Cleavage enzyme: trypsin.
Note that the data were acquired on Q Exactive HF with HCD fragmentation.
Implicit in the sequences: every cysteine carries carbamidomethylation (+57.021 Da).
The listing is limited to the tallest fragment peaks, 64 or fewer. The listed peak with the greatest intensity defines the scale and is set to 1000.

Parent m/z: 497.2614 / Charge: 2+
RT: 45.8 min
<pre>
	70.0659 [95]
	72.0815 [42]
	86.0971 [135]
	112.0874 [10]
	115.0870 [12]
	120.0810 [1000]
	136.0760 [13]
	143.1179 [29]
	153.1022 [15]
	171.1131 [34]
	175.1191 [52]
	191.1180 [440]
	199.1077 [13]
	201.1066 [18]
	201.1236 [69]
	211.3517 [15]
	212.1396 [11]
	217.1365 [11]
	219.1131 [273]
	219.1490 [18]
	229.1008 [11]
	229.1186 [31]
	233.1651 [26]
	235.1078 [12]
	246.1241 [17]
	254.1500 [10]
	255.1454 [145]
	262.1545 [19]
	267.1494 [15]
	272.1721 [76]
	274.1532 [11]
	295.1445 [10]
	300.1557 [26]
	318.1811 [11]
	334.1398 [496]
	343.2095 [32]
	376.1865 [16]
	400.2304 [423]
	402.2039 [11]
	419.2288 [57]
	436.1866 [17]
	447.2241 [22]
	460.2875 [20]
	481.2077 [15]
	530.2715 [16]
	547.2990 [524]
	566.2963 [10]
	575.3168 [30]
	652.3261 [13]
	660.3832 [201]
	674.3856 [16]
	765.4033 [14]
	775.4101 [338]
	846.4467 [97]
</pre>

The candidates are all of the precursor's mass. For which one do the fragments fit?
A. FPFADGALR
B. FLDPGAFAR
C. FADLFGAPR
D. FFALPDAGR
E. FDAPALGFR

C, namely FADLFGAPR. The counts of b and y ions that match are 2 for A, 3 for B, 12 for C, 3 for D and 4 for E.

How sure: very strong, 99%
Fragment assignments: 70.07 -> imm. P, 86.10 -> imm. L/I, 112.09 -> imm. R-NH3, 120.08 -> imm. F, 175.12 -> y1+, 191.12 -> a2+, 201.12 -> internal DL-CO, 219.11 -> b2+, 229.12 -> internal DL, 255.15 -> y2-NH3+, 272.17 -> y2+, 274.15 -> y5++, 300.16 -> internal ADL, 318.18 -> internal LFG, 334.14 -> b3+, 343.21 -> y3+, 376.19 -> internal DLF, 400.23 -> y4+, 419.23 -> a4+, 447.22 -> b4+, 530.27 -> y5-NH3+, 547.30 -> y5+, 660.38 -> y6+, 775.41 -> y7+, 846.45 -> y8+